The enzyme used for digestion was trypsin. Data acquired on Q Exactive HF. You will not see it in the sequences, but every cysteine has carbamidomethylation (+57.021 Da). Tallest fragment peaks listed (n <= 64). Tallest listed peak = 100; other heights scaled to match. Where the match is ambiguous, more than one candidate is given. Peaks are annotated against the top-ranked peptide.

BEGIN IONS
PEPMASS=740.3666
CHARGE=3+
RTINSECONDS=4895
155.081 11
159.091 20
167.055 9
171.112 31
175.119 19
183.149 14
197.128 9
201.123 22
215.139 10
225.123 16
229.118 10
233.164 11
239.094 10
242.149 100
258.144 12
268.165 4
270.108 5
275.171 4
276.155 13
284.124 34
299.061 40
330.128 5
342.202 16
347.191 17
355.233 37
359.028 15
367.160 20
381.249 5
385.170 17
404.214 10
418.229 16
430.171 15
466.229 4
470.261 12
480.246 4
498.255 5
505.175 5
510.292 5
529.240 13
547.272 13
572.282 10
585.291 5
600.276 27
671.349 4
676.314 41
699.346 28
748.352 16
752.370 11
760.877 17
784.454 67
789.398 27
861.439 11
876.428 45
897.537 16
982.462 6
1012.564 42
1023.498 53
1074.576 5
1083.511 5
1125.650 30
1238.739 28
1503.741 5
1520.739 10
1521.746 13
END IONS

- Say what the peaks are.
  276.16  y2+ +EK
347.19  y3+ +A
418.23  y4+ +A
547.27  y5+ +E
676.31  y6+ +E
789.40  y7+ +I
876.43  y8+ +S
1023.50  y9+ +F
1520.74  y14+
760.88  y14++
171.11  b2+ +AV
242.15  b3+ +A
600.28  b6+ +DGW
699.35  b7+ +V
982.46  b10+ +PGE
1083.51  b11+ +T
258.14  y2-H2O+
752.37  y14-NH3++
572.28  a6+
671.35  a7+
155.08  PG internal
197.13  VP internal
201.12  SI internal
215.14  TL internal
284.12  PGE internal
330.13  EEA internal
385.17  PGET internal
430.17  ADGW internal
498.26  PGETL internal
159.09  imm W
1521.75  y14+ M+1

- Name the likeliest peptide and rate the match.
  AVADGWVPGETLFSIEEAAEK
Match confidence: 0.99

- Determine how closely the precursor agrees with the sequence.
  The mass error is -0.6 ppm, as the calculated m/z is 740.3671.

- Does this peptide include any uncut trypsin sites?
  Zero missed sites.